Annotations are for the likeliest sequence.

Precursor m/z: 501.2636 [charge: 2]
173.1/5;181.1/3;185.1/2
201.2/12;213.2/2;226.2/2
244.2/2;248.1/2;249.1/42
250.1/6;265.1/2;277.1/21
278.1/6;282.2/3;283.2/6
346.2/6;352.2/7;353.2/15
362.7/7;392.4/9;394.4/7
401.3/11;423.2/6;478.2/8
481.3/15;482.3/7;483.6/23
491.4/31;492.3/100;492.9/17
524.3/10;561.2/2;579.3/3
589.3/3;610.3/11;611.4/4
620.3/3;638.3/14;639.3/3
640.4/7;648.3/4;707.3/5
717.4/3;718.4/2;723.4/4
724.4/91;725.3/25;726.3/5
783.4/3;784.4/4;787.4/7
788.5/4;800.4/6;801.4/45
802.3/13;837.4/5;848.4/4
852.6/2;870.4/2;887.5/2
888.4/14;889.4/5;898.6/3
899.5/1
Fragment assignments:
m/z 173.1: a2
m/z 201.2: b2
m/z 265.1: y2
m/z 346.2: b3-18
m/z 352.2: y3
m/z 392.4: y7-18^2
m/z 401.3: y7^2
m/z 423.2: y4
m/z 478.2: b4
m/z 492.3: precursor-18^2
m/z 524.3: y5
m/z 561.2: b5-18
m/z 579.3: b5
m/z 620.3: y6-18
m/z 638.3: y6
m/z 639.3: y6 13C
m/z 783.4: y7-18
m/z 784.4: y7-17
m/z 801.4: y7
m/z 802.3: y7 13C
m/z 870.4: y8-18
m/z 888.4: y8
m/z 889.4: y8 13C
Match: LSYNTASNK(+4)
Confidence: confident
Intensity explained: 41% | Bond coverage: 7 of 8 | Taxon: Homo sapiens | Observed mass: 1000.513 Da | Order taken from the database: N8-K9

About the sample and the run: The sample was taken from Homo sapiens. The enzyme used for digestion was trypsin. The instrument was LTQ Orbitrap Elite. MS2 resolution: low (0.5 m/z tolerance).